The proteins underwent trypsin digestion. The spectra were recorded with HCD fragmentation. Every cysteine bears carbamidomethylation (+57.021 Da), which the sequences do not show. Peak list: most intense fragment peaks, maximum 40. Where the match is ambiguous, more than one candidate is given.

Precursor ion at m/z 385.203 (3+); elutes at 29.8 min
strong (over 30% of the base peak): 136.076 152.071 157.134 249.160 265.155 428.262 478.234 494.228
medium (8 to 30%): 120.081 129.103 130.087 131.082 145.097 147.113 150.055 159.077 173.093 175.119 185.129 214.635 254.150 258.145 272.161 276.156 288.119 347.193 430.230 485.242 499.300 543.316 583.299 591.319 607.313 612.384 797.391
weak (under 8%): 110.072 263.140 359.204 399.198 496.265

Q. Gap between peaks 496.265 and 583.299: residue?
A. Observed difference: 87.034. Matching residue: serine (S). Residue mass: 87.032.

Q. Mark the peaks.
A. [(175.119, "y1 +R"), (359.204, "y3 +SP"), (496.265, "y4 +H"), (583.299, "y5 +S"), (797.391, "y7 +DV"), (399.198, "y7++"), (485.242, "y9++ +TA"), (185.129, "b2 +AI"), (157.134, "a2"), (110.072, "immonium H")]

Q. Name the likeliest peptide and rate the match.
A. AITADVSHSPR, 0.99

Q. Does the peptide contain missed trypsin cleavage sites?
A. None.

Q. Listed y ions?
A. y1, y3, y4, y5, y7 and y9.

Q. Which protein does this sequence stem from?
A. Protein phosphatase 1 regulatory subunit 3A (PPP1R3A, Q16821), residues 576 to 586.